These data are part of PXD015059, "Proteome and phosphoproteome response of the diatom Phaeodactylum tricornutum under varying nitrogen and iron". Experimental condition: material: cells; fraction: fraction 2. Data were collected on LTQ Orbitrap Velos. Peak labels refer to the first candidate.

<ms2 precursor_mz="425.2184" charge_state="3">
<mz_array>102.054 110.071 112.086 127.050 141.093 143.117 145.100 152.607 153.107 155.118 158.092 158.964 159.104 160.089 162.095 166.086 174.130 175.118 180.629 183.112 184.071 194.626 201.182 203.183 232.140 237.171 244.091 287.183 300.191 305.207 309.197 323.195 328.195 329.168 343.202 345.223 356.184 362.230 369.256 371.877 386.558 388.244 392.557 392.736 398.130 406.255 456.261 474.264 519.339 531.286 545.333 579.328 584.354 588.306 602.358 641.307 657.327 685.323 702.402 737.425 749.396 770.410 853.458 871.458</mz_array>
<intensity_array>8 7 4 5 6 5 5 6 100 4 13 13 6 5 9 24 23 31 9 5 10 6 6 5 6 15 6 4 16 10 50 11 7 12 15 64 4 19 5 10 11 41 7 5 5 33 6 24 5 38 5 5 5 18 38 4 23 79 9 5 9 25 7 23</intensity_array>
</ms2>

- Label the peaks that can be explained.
  175.118 is y1, 345.223 is y3, 474.264 is y4, 531.286 is y5, 588.306 is y6, 406.255 is b1, 519.339 is b2, 158.092 is y1-NH3, 328.195 is y3-NH3, 456.261 is y4-H2O, 657.327 is y7-H3PO4, 329.168 is y7-H3PO4^2, 770.410 is y8-H3PO4, 702.402 is b5-H3PO4, 392.557 is precursor-H3PO4^3, 244.091 is int. GGE, 102.054 is immonium E, 112.086 is immonium R-NH3, 305.207 is tag ion

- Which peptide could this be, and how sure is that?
  (itraq8)-TLS(ph)GGEGLR (0.99)

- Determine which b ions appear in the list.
  b1 and b2.

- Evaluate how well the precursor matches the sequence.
  The expected m/z is 425.2200, making the error -3.8 ppm.

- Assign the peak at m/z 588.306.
  The peak at m/z 588.306 belongs to y6, i.e. the last 6 residues (GGEGLR), charge 1+.

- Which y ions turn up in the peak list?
  y1, y3, y4, y5 and y6.